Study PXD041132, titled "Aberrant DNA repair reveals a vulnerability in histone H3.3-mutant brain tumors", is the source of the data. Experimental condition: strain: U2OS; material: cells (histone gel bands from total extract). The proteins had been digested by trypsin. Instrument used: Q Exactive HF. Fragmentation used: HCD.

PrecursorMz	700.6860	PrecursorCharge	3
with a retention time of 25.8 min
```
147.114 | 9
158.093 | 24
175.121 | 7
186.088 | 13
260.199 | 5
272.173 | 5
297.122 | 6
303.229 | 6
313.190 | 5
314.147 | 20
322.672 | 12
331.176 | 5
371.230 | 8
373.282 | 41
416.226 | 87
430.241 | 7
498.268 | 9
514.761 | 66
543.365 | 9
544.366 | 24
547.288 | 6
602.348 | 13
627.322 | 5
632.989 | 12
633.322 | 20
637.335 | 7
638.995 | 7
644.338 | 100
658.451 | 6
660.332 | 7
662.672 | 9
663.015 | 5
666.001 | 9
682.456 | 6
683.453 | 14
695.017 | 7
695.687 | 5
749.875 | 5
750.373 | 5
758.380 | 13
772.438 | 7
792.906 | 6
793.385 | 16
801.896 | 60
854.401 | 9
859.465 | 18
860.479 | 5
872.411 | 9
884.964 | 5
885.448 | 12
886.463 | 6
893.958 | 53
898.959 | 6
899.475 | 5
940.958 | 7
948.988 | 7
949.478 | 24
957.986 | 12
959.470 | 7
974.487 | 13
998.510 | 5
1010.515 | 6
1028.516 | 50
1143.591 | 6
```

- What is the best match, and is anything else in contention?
  1. NAQK[+56.0262]SNQNGKDSKPSSTPR, 90%

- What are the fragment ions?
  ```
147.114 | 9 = ?
158.093 | 24 = a2
175.121 | 7 = y1
186.088 | 13 = b2
260.199 | 5 = ?
272.173 | 5 = y2
297.122 | 6 = b3-NH3
303.229 | 6 = ?
313.190 | 5 = int. QK[+56.0262]
314.147 | 20 = b3
322.672 | 12 = y6^2
331.176 | 5 = ?
371.230 | 8 = ?
373.282 | 41 = ?
416.226 | 87 = ?
430.241 | 7 = y8^2
498.268 | 9 = b4
514.761 | 66 = ?
543.365 | 9 = ?
544.366 | 24 = ?
547.288 | 6 = y5
602.348 | 13 = ?
627.322 | 5 = ?
632.989 | 12 = ?
633.322 | 20 = ?
637.335 | 7 = y12^2
638.995 | 7 = y17^3
644.338 | 100 = y6
658.451 | 6 = ?
660.332 | 7 = ?
662.672 | 9 = y18^3
663.015 | 5 = ?
666.001 | 9 = ?
682.456 | 6 = ?
683.453 | 14 = ?
695.017 | 7 = p-NH3^3
695.687 | 5 = ?
749.875 | 5 = y14-NH3^2
750.373 | 5 = y14-NH3^2 isotope
758.380 | 13 = y14^2
772.438 | 7 = y7
792.906 | 6 = ?
793.385 | 16 = y15-NH3^2
801.896 | 60 = y15^2
854.401 | 9 = ?
859.465 | 18 = y8
860.479 | 5 = ?
872.411 | 9 = ?
884.964 | 5 = y16-H2O^2
885.448 | 12 = y16-NH3^2
886.463 | 6 = ?
893.958 | 53 = y16^2
898.959 | 6 = ?
899.475 | 5 = ?
940.958 | 7 = ?
948.988 | 7 = y17-H2O^2
949.478 | 24 = y17-NH3^2
957.986 | 12 = y17^2
959.470 | 7 = ?
974.487 | 13 = y9
998.510 | 5 = ?
1010.515 | 6 = ?
1028.516 | 50 = ?
1143.591 | 6 = ?
```